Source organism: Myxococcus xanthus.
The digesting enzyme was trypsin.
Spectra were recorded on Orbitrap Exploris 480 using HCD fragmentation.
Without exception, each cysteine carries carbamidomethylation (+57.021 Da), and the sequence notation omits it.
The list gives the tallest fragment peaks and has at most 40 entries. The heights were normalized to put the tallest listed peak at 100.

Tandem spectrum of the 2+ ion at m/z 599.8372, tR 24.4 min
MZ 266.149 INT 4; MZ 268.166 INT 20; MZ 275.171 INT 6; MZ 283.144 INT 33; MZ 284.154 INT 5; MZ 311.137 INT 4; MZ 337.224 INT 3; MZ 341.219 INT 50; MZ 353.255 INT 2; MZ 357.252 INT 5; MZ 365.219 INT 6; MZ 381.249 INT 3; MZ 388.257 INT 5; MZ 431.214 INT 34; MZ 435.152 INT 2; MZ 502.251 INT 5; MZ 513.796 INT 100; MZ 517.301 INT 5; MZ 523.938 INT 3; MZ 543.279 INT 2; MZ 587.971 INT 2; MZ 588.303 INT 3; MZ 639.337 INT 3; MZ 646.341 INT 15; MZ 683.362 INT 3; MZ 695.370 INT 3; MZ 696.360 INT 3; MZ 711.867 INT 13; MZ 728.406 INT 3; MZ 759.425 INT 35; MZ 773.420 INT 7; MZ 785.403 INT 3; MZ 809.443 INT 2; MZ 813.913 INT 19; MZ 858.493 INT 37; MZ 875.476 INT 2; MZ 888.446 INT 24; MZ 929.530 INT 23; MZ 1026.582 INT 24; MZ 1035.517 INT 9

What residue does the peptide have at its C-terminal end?
The residue is lysine (K).

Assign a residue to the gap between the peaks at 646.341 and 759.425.
The observed gap, 113.084, agrees with the residue mass of leucine or isoleucine (L/I), 113.084.

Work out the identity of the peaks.
y3+ +GAK = 275.171; y4+ +L = 388.257; y5+ +E = 517.301; y6+ +E = 646.341; y7+ +L = 759.425; y8+ +V = 858.493; y9+ +A = 929.530; y10+ +P = 1026.582; y10++ = 513.796; internal-PAV = 268.166; internal-PAVL = 381.249; internal-PAVLEE = 639.337

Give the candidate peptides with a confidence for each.
TAPAVLEELGAK
Chance of being right: 99%
Probable co-eluting peptide: YFDGDFLPPK, charge 2, m/z 599.79; its peaks: b2+ = 311.137; y3+ = 341.219; y7+ = 773.420; y8+ = 888.446; y9+ = 1035.517